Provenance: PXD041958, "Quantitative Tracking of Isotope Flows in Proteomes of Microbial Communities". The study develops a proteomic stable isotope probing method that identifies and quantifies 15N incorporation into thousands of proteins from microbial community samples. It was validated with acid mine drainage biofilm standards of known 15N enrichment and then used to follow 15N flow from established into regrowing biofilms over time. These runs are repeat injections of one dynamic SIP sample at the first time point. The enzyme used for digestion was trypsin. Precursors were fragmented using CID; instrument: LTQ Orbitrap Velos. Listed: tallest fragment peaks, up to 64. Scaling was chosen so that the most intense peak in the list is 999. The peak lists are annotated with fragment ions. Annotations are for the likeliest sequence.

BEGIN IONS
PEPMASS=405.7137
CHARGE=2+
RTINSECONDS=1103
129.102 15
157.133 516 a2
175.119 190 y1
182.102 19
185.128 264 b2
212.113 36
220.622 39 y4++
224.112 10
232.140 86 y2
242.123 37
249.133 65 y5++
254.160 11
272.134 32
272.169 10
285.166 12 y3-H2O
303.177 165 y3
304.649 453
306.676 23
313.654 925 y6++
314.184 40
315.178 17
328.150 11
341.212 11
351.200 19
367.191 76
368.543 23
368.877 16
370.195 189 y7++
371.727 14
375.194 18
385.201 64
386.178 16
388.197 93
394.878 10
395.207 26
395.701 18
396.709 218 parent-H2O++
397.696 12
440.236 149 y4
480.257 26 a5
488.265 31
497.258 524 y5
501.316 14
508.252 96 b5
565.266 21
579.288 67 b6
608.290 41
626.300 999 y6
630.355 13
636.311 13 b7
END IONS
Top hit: AIQ[+0.9840]GHAGR (0.99)
Mods: deamidation on Q3
Chemical formula: C33H55N13O11
Calculated monoisotopic mass: 809.4144 Da
Precursor error: -1.9 ppm
Matched intensity: 78%
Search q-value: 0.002